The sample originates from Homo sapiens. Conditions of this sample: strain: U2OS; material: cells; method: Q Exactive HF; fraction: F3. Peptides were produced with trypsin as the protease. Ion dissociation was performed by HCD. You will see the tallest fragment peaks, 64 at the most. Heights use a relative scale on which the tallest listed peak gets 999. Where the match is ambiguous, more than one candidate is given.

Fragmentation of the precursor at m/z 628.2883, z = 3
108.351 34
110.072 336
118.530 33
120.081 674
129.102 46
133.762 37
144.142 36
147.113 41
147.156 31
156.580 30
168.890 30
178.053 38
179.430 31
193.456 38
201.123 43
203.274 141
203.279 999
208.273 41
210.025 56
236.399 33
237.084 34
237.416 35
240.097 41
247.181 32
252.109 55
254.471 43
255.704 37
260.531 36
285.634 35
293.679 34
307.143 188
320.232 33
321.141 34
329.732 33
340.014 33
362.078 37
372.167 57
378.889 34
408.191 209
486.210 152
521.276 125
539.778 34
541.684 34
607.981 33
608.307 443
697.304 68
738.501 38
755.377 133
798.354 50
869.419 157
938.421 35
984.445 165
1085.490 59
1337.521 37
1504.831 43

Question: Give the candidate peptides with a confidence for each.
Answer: FSHNPNTTN[Deamidated]NFSLTC[Carbamidomethyl]K
Certainty: strong

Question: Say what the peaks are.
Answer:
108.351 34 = ?
110.072 336 = immonium H
118.530 33 = ?
120.081 674 = immonium F
129.102 46 = y1-H2O
133.762 37 = ?
144.142 36 = ?
147.113 41 = y1
147.156 31 = ?
156.580 30 = ?
168.890 30 = ?
178.053 38 = ?
179.430 31 = ?
193.456 38 = ?
201.123 43 = internal-SL
203.274 141 = ?
203.279 999 = ?
208.273 41 = ?
210.025 56 = ?
236.399 33 = ?
237.084 34 = ?
237.416 35 = ?
240.097 41 = ?
247.181 32 = ?
252.109 55 = internal-HN
254.471 43 = ?
255.704 37 = ?
260.531 36 = ?
285.634 35 = ?
293.679 34 = ?
307.143 188 = y2
320.232 33 = ?
321.141 34 = ?
329.732 33 = ?
340.014 33 = ?
362.078 37 = ?
372.167 57 = b3
378.889 34 = ?
408.191 209 = y3
486.210 152 = b4
521.276 125 = y4
539.778 34 = ?
541.684 34 = ?
607.981 33 = ?
608.307 443 = y5
697.304 68 = b6
738.501 38 = ?
755.377 133 = y6
798.354 50 = b7
869.419 157 = y7
938.421 35 = ?
984.445 165 = y8
1085.490 59 = y9
1337.521 37 = ?
1504.831 43 = ?